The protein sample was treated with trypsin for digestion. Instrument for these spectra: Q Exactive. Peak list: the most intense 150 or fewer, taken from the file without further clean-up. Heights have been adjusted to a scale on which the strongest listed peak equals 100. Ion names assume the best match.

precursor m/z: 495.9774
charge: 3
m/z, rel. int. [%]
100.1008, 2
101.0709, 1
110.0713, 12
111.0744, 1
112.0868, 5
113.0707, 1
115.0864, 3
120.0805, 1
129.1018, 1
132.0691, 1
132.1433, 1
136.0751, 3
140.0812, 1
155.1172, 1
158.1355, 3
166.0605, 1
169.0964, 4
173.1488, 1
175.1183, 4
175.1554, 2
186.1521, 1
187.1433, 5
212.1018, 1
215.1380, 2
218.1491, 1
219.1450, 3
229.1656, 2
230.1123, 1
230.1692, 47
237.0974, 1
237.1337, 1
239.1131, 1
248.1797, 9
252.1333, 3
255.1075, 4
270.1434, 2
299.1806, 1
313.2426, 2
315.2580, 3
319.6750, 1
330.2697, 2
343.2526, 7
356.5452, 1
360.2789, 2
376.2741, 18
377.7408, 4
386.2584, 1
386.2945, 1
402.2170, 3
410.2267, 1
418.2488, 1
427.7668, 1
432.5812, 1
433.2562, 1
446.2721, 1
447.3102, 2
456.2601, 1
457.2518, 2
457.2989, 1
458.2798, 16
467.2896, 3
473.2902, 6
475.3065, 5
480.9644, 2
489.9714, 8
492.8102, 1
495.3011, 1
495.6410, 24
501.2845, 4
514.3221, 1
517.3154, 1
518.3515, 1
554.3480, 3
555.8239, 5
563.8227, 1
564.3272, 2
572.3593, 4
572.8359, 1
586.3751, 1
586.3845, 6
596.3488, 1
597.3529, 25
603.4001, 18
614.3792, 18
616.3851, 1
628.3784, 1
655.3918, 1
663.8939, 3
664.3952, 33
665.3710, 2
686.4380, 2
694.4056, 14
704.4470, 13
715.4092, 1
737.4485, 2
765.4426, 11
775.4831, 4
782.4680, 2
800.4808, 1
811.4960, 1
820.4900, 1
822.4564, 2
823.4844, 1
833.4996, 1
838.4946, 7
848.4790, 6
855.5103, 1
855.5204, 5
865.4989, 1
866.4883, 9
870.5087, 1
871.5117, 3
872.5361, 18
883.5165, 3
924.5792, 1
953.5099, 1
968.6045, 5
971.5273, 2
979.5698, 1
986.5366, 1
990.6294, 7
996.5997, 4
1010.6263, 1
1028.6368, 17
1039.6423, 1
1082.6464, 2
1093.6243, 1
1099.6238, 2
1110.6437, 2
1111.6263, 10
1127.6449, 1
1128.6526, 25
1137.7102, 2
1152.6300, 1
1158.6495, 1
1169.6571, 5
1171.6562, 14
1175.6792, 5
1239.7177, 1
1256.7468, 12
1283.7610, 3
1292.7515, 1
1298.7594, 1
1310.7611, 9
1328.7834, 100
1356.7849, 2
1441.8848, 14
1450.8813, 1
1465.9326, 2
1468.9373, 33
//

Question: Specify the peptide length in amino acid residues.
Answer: Its length is 9 residues.

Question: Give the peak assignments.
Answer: y(1) +K[TMT6plex] 376.2741; y(3) +LN 603.4001; y(4) +T 704.4470; y(5) +A 775.4831; y(6) +P 872.5361; y(7) +R 1028.6368; b(1) +[TMT6plex]-L 343.2526; b(2) +D 458.2798; b(3) +R 614.3792; b(5) +PA 782.4680; b(6) +T 883.5165; b(7) +L 996.5997; b(8) +N 1110.6437; b(8)²⁺ 555.8239; y(2)-NH3 473.2902; y(3)-NH3 586.3751; y(4)-H2O 686.4380; y(6)-NH3 855.5103; y(6)-H2O²⁺ 427.7668; y(7)-H2O 1010.6263; y(8)-NH3²⁺ 563.8227; b(3)-NH3 597.3529; b(3)-NH3²⁺ 299.1806; b(4)-NH3 694.4056; b(5)-NH3 765.4426; b(6)-H2O 865.4989; b(6)-NH3 866.4883; b(6)-H2O²⁺ 433.2562; b(7)-NH3 979.5698; b(8)-NH3 1093.6243; a(1) 315.2580; a(3) 586.3845; a(6) 855.5204; a(7) 968.6045; a(8) 1082.6464; precursor-H2O³⁺ 489.9714; internal PAT-H2O 252.1333; internal PAT 270.1434; imm. R-NH3 112.0868; tag ion 230.1692

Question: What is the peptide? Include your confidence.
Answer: [TMT6plex]-LDRPATLNK[TMT6plex] - secure, 99%

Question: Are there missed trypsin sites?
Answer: Missed sites: 0.